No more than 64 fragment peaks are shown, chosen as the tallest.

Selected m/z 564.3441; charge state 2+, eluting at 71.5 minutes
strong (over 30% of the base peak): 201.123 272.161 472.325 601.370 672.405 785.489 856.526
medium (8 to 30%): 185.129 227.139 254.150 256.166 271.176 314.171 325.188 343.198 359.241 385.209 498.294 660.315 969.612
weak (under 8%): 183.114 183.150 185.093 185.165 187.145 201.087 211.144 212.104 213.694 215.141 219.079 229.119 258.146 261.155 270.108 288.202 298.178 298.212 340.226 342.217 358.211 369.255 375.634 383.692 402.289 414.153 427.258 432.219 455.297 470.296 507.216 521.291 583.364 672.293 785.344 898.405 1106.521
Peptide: SALALAELAIR
Confidence: almost certain
Mods: none
Molecular formula: C50H90N14O15
Calculated mass: 1126.6710 Da
Matched intensity: 78%
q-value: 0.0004
Peptide ends: one end was not made by the enzyme
Order taken from the database: S1-A2, I10-R11
Peak assignments: 185.129 = internal-AL; 201.087 = internal-AE; 254.150 = b3-H2O; 256.166 = internal-ALA; 271.176 = y2-NH3; 272.161 = b3; 288.202 = y2; 298.212 = internal-LAL; 314.171 = internal-LAE; 325.188 = b4-H2O; 342.217 = y3-NH3; 343.198 = b4; 359.241 = y3; 385.209 = internal-ALAE; 427.258 = internal-LAEL; 455.297 = y4-NH3; 472.325 = y4; 601.370 = y5; 672.405 = y6; 785.489 = y7; 856.526 = y8; 969.612 = y9

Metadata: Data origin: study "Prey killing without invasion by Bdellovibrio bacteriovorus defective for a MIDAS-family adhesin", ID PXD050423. Conditions of this sample: organism: Escherichia coli prey with Bdellovibrio bacteriovorus predator; strain: B. bacteriovorus HD100 Δbd0875 on E. coli S17-1; material: empty bdelloplasts enriched by Percoll gradient; genotype: predator deletion of bd0875 (MIDAS adhesin). Digestion of the proteins employed trypsin. Tandem mass spectra were obtained on Q Exactive by means of HCD fragmentation.